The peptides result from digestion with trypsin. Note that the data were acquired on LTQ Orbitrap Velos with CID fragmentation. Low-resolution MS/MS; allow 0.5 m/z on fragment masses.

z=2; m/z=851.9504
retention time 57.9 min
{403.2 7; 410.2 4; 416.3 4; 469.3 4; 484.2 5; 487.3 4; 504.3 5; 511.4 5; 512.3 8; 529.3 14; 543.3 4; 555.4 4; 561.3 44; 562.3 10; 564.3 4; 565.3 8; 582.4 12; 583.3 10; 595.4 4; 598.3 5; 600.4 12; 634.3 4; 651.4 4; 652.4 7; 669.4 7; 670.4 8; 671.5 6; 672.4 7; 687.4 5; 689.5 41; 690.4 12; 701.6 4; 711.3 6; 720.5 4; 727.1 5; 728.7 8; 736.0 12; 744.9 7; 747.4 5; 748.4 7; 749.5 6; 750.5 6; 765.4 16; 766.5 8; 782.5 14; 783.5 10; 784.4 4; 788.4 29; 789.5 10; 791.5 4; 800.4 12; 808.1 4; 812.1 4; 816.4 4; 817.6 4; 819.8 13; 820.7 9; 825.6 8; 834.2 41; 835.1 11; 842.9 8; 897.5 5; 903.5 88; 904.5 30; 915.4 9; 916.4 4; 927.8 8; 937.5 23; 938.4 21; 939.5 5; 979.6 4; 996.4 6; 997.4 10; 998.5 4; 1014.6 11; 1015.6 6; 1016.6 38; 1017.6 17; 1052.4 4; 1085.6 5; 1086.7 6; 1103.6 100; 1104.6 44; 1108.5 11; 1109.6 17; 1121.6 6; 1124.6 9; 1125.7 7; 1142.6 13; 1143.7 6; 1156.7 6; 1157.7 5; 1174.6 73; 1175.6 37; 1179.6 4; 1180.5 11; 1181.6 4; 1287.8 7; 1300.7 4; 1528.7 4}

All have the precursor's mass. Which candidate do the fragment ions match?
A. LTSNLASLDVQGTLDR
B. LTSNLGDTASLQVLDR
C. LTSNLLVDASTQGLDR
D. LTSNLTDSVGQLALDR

Answer: A, LTSNLASLDVQGTLDR. Matching b and y ions: 22 for A, 9 for B, 12 for C and 9 for D.

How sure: high, 99%
Ions assigned:
403.2  y3
504.3  y4
561.3  y5
689.5  y6
788.4  y7
903.5  y8
1016.6  y9
1103.6  y10
1174.6  y11
1287.8  y12
744.9  y14(2+)
416.3  b4
529.3  b5
600.4  b6
687.4  b7
800.4  b8
915.4  b9
1014.6  b10
1142.6  b11
1300.7  b13
487.3  y4-NH3
672.4  y6-NH3
1085.6  y10-H2O
1156.7  y11-H2O
736.0  y14-H2O(2+)
511.4  b5-H2O
512.3  b5-NH3
582.4  b6-H2O
669.4  b7-H2O
670.4  b7-NH3
782.5  b8-H2O
897.5  b9-H2O
997.4  b10-NH3
1124.6  b11-H2O
562.3  y5 13C
690.4  y6 13C
789.5  y7 13C
904.5  y8 13C
916.4  b9 13C
1015.6  b10 13C
1017.6  y9 13C
1104.6  y10 13C
1143.7  b11 13C
1157.7  y11-H2O 13C
1175.6  y11 13C